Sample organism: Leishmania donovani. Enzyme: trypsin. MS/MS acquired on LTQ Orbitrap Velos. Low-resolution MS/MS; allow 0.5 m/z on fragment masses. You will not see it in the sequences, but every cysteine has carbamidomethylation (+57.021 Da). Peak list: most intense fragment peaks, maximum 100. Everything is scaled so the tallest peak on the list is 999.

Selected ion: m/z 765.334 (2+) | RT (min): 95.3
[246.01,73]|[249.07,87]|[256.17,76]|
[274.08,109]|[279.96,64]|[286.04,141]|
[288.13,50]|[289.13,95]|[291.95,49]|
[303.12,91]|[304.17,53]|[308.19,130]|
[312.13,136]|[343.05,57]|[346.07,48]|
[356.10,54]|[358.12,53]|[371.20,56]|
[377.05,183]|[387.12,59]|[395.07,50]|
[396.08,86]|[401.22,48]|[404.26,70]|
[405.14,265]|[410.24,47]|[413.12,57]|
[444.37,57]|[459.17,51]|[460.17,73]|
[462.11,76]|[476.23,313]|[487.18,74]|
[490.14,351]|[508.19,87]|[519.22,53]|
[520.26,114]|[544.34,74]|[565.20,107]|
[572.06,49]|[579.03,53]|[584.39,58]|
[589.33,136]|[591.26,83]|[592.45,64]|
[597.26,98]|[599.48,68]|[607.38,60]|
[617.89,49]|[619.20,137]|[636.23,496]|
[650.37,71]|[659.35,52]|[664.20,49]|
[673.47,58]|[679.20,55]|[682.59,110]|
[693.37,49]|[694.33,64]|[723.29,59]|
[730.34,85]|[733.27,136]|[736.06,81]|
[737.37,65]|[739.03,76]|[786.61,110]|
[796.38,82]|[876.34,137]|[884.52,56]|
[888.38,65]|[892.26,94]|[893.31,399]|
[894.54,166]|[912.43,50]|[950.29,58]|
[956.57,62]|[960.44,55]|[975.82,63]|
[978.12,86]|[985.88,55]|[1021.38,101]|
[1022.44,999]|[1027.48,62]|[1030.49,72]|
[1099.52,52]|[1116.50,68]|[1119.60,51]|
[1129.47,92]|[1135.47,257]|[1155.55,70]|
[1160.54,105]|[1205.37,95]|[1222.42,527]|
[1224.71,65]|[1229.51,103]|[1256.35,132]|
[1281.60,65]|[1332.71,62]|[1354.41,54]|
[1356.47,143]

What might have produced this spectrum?
FCSIEEQCAMVR, firm, 99%

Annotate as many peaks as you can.
256.17 → y2-H2O
274.08 → y2
279.96 → a2
308.19 → b2
377.05 → b3-H2O
387.12 → y3-H2O
395.07 → b3
405.14 → y3
459.17 → y4-NH3
476.23 → y4
490.14 → b4-H2O
508.19 → b4
619.20 → b5-H2O or y5-NH3
636.23 → y5
876.34 → b7-H2O or y7-NH3
893.31 → y7
1022.44 → y8
1135.47 → y9
1205.37 → y10-NH3
1222.42 → y10
1256.35 → b10

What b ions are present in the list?
b2, b3, b4 and b10.

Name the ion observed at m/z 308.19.
The peak at m/z 308.19 comes from b2, that is, the first 2 residues (FC), charge 1+.

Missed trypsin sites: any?
Count: 0.

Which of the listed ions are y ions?
y2, y3, y4, y5, y7, y8, y9 and y10.